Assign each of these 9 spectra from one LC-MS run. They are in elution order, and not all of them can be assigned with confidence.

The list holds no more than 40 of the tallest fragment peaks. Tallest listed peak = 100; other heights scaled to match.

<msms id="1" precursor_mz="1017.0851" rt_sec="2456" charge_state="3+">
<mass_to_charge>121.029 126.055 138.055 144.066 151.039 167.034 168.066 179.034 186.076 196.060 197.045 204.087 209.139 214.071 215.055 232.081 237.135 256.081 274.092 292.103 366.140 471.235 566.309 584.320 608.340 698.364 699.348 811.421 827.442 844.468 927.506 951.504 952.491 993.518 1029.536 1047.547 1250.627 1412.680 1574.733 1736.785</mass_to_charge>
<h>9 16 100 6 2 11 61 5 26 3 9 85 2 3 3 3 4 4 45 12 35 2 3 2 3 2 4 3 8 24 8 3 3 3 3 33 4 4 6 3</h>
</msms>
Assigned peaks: 138.06 HexNAc fragment oxonium, 144.07 HexNAc fragment oxonium, 168.07 HexNAc-2H2O oxonium, 186.08 HexNAc-H2O oxonium, 204.09 HexNAc oxonium, 209.14 a2, 237.14 b2, 274.09 NeuAc-H2O oxonium, 292.10 NeuAc oxonium, 366.14 HexHexNAc oxonium, 471.24 b4, 566.31 b5-H2O, 584.32 b5, 608.34 y5, 698.36 b6, 844.47 Y0, 1047.55 Y1, 1250.63 Y2, 1412.68 Y3, 1574.73 Y4, 1736.79 Y5
Best candidate: HVFSLN(+2204.77)K 90%
Modified residues: an N-glycan of composition HexNAc4Hex5NeuAc2 on N6; Calculated mass: 3048.2327 Da; Observed mass: 3048.233 Da

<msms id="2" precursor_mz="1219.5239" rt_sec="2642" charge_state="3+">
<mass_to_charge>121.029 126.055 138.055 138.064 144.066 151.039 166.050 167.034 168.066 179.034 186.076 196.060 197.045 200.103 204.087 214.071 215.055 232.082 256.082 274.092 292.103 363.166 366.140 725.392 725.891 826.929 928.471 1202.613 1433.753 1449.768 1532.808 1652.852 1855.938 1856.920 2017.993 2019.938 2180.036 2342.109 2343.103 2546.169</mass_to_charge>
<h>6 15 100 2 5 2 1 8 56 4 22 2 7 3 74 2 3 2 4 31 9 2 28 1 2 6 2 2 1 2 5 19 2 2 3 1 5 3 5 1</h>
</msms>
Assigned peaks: no ion series assigned
Best candidate: not identified
Observed mass: 3655.550 Da

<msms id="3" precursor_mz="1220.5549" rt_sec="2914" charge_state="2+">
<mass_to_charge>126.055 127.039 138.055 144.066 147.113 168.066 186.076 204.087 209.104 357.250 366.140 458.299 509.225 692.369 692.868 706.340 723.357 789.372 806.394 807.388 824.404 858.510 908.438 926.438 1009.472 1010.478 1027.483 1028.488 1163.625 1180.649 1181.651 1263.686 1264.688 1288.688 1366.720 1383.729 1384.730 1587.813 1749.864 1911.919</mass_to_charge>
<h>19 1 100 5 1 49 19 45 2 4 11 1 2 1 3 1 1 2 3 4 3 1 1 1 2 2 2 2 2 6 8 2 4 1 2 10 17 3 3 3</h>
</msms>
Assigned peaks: 138.06 HexNAc fragment oxonium, 144.07 HexNAc fragment oxonium, 147.11 y1, 168.07 HexNAc-2H2O oxonium, 186.08 HexNAc-H2O oxonium, 204.09 HexNAc oxonium, 209.10 b2, 357.25 y3, 366.14 HexHexNAc oxonium, 458.30 y4, 509.23 b4, 692.37 Y1++, 692.87 Y1++ 13C, 723.36 b6, 806.39 b7-H2O, 824.40 b7, 858.51 y7, 1180.65 Y0, 1181.65 Y0 13C, 1383.73 Y1, 1384.73 Y1 13C
Best candidate: HAN(+1257.45)WTLTPLK isolated at M+2 90%
Modified residues: an N-glycan of composition HexNAc3Hex4 on N3; Calculated mass: 2437.0895 Da; Observed mass: 2439.095 Da (M+2 peak)

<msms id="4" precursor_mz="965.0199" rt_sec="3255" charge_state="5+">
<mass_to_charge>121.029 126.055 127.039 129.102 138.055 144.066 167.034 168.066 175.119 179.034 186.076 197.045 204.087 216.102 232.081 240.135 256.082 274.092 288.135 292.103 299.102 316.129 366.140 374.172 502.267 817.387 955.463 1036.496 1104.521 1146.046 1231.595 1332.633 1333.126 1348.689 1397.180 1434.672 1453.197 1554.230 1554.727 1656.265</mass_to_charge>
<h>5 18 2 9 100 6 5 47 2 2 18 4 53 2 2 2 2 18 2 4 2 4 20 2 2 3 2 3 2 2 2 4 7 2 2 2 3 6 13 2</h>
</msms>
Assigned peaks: no ion series assigned
Best candidate: none found
Observed mass: 4820.063 Da

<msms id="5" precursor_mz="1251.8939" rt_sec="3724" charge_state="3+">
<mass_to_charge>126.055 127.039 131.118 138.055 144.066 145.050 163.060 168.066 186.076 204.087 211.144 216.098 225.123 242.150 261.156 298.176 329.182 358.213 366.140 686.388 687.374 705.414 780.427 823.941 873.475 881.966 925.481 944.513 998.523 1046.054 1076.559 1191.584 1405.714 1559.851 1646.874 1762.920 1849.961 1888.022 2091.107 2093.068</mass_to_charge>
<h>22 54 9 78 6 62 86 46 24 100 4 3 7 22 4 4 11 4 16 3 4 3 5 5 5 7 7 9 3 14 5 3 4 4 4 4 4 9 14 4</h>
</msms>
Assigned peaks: 138.06 HexNAc fragment oxonium, 144.07 HexNAc fragment oxonium, 168.07 HexNAc-2H2O oxonium, 186.08 HexNAc-H2O oxonium, 204.09 HexNAc oxonium, 211.14 internal PL, 216.10 internal QS, 225.12 b2-NH3, 242.15 b2, 261.16 y2, 298.18 internal SPL, 329.18 b3, 358.21 internal PLF, 366.14 HexHexNAc oxonium, 686.39 b6, 687.37 internal PLFTLD, 780.43 y14++, 823.94 y15++, 873.48 y8, 944.51 Y0++, 998.52 b9-NH3, 1046.05 Y1++, 1559.85 y14, 1646.87 y15, 1888.02 Y0, 2091.11 Y1
Best candidate: IQSPLFTLDANADIKN(+1864.63)K isolated at M+1 90%
Modified residues: an N-glycan of composition HexNAc2Hex9 on N16; Calculated mass: 3751.6443 Da; Observed mass: 3752.660 Da (M+1 peak)

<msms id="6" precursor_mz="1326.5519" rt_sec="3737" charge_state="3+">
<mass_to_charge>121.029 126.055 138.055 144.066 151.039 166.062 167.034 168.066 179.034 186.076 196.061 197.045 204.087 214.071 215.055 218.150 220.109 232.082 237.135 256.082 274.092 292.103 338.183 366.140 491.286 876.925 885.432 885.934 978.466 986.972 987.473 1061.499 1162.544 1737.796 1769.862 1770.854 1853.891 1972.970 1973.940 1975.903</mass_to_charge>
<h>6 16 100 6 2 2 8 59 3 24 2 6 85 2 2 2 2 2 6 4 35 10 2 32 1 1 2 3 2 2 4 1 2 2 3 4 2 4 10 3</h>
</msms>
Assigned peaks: 138.06 HexNAc fragment oxonium, 144.07 HexNAc fragment oxonium, 168.07 HexNAc-2H2O oxonium, 186.08 HexNAc-H2O oxonium, 204.09 HexNAc oxonium, 218.15 y2, 237.14 b2, 274.09 NeuAc-H2O oxonium, 292.10 NeuAc oxonium, 338.18 b3, 366.14 HexHexNAc oxonium, 491.29 y5, 885.43 Y0++, 885.93 Y0++ 13C, 986.97 Y1++, 987.47 Y1++ 13C, 1061.50 y9, 1162.54 y10, 1769.86 Y0, 1770.85 Y0 13C
Best candidate: VHTGNVTFYMESSVAK with an N-glycan of about 2206 Da, composition not settled, taking the precursor as the M+2 isotope peak 90%
Observed mass: 3976.634 Da

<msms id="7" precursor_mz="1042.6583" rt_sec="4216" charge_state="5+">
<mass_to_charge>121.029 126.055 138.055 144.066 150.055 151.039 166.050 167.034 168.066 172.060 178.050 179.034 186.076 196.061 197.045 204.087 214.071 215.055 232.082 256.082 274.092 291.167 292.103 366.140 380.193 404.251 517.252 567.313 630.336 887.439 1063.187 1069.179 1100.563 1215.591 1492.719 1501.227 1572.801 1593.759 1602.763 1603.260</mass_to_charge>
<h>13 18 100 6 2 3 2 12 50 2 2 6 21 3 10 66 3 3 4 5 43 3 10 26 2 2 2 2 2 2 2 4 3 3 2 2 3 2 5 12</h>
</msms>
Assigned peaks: no ion series assigned
Best candidate: unknown
Observed mass: 5208.255 Da

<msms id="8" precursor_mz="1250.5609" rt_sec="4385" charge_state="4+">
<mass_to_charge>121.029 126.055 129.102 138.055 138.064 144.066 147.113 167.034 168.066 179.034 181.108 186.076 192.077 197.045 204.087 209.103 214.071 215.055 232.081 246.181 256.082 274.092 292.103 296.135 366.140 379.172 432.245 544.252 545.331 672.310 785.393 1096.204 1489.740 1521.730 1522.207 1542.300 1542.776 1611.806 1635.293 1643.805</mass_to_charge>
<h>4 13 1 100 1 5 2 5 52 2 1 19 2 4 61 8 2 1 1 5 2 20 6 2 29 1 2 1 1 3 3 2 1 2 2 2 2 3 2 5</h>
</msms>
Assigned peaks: no ion series assigned
Best candidate: unknown
Observed mass: 4998.214 Da

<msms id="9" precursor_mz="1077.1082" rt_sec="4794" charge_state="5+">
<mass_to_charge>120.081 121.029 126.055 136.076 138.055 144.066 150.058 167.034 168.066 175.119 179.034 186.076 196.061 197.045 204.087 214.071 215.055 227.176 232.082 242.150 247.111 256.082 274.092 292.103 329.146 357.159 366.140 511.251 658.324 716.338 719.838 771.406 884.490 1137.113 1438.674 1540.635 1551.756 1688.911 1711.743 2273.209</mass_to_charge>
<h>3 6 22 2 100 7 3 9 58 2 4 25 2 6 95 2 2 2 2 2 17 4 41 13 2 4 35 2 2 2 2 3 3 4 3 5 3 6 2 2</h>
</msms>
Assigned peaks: no ion series assigned
Best candidate: no reliable match
Observed mass: 5380.505 Da

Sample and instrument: The digest was prepared with trypsin. Acquisition details: instrument Q Exactive, fragmentation HCD.